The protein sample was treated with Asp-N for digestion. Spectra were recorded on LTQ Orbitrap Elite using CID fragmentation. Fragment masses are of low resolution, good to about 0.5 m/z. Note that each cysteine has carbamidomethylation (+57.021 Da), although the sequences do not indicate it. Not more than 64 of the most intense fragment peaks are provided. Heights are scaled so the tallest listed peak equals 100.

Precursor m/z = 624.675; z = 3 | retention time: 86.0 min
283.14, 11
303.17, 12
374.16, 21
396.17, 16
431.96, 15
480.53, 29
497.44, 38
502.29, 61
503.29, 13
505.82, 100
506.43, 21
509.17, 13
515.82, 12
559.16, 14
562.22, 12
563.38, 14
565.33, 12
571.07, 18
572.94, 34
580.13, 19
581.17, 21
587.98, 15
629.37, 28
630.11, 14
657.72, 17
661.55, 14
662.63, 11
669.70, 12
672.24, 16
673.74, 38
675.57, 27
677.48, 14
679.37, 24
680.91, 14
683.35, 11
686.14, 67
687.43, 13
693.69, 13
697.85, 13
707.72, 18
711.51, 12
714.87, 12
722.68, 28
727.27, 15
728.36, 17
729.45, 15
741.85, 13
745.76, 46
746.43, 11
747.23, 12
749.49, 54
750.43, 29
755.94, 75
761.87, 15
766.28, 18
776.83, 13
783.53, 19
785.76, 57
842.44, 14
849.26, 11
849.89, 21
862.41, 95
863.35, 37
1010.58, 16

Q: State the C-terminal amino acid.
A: R (arginine).

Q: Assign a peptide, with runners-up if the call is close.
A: DGYRSAVLPANLLQAQR
Estimated probability: 99%

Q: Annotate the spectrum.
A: 303.17 -> y2+, 374.16 -> y3+, 431.96 -> b8++, 480.53 -> b9++, 502.29 -> y4+, 503.29 -> y4+ isotope, 505.82 -> y9++, 515.82 -> b10++, 562.22 -> b5-NH3+ or y10++, 572.94 -> b11++, 629.37 -> b12++, 686.14 -> b13++, 728.36 -> y6+, 749.49 -> b7+, 750.43 -> b7+ isotope, 785.76 -> b15++, 842.44 -> y7+, 862.41 -> b8+, 863.35 -> b8+ isotope, 1010.58 -> y9+

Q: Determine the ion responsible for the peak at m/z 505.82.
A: That peak, m/z 505.82, is y9++: the last 9 residues (PANLLQAQR), charge 2+.

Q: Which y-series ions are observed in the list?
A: y2, y3, y4, y6, y7 and y9.